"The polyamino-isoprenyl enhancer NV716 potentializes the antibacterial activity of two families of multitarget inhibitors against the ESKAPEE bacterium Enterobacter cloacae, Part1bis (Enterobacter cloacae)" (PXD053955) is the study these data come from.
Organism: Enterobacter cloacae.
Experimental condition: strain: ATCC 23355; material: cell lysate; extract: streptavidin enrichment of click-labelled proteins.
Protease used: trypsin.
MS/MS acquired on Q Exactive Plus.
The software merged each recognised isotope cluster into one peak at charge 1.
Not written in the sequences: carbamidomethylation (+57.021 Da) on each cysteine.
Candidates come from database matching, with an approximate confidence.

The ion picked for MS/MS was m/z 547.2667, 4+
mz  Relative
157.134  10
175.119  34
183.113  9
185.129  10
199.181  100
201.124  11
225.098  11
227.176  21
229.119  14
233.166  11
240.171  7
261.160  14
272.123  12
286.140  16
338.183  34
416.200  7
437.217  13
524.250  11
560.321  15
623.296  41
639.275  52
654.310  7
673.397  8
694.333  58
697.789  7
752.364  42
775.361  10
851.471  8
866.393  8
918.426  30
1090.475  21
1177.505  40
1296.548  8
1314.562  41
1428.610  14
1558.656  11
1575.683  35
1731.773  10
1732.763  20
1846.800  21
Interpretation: LILDGVFNHSGDSHAWFDR 99%
Modified residues: none; Theoretical neutral mass: 2185.0341 Da; Error: +1.6 ppm; Intensity explained: 70%; Cleavages seen: 14 of 18; Measured neutral mass: 2185.038 Da; Order taken from the database: G5-V6, G11-D12, F17-D18
Peaks accounted for:
* 175.119 = y1
* 437.217 = y3
* 623.296 = y4
* 694.333 = y5
* 416.200 = y6++
* 918.426 = y7
* 1090.475 = y9
* 1177.505 = y10
* 1314.562 = y11
* 1428.610 = y12
* 1575.683 = y13
* 1731.773 = y15
* 866.393 = y15++
* 1846.800 = y16
* 227.176 = b2
* 1296.548 = y11-H2O
* 1558.656 = y13-NH3
* 199.181 = a2
* 201.124 = internal-LD-CO
* 225.098 = internal-HS
* 229.119 = internal-LD
* 272.123 = internal-DGV
* 286.140 = internal-LDG
* 1732.763 = y15 isotope